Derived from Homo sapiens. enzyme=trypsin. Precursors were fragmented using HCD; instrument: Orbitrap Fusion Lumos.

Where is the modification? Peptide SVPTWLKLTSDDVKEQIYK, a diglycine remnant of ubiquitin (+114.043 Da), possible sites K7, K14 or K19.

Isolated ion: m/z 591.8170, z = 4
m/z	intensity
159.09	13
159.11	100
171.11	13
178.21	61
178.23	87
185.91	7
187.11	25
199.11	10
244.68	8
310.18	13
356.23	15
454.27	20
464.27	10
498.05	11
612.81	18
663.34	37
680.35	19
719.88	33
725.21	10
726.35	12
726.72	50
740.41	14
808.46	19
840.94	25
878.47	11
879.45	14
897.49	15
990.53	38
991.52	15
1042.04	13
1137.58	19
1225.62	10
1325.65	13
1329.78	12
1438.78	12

A fit to y12^2 at 719.88, y6 at 808.46 and y9 at 1137.58 is obtained with K7 and not with K14. y5 at 680.35, y12^2 at 719.88 and y9 at 1137.58 can be matched with the modification on K7, but not with it on K19. SVPTWLK[GG]LTSDDVKEQIYK, modified at K7.

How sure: almost certain
Matched peaks:
Imm-W	159.09
a2	159.11
PT-CO internal	171.11
b2	187.11
PT internal	199.11
y2	310.18
LK[GG] internal	356.23
y7^2	454.27
y10^2	612.81
y11^2	663.34
y5	680.35
y12^2	719.88
y17^3	726.72
PTWLK[GG] internal	740.41
y6	808.46
y13^2	840.94
y14^2	897.49
y15^2	990.53
y9	1137.58
y11	1325.65